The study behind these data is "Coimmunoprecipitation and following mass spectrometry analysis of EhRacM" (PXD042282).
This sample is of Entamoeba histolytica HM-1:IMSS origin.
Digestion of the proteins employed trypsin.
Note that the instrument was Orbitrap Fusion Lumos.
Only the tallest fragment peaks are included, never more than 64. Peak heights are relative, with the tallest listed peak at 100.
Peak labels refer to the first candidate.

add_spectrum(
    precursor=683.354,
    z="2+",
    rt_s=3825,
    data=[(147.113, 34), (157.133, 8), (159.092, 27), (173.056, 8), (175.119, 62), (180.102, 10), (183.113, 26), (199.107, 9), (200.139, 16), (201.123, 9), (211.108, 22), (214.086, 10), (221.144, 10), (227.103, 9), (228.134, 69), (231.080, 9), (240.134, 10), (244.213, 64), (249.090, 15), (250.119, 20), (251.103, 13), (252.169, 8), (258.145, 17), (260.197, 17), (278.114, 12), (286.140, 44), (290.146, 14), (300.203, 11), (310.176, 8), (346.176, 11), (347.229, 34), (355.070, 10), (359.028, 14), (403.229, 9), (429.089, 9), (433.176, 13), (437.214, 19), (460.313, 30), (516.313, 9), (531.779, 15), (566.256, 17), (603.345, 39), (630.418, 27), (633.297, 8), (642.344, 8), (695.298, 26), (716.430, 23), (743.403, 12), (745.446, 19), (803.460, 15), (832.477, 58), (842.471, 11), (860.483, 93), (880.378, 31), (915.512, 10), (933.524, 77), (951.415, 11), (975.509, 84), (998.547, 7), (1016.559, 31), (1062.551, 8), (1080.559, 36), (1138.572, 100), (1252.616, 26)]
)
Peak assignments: 175.119 = y(1), 290.146 = y(2), 403.229 = y(3), 516.313 = y(4), 603.345 = y(5), 716.430 = y(6), 803.460 = y(7), 860.483 = y(8), 975.509 = y(9), 1138.572 = y(10), 1252.616 = y(11), 228.134 = b(2), 842.471 = y(8)-H2O, 211.108 = b(2)-NH3, 200.139 = a(2), 240.134 = int GSL-H2O, 258.145 = int GSL
Proposed sequence: INYDGSLSIIDR - 0.70 / INYDGSISIIDR - 0.30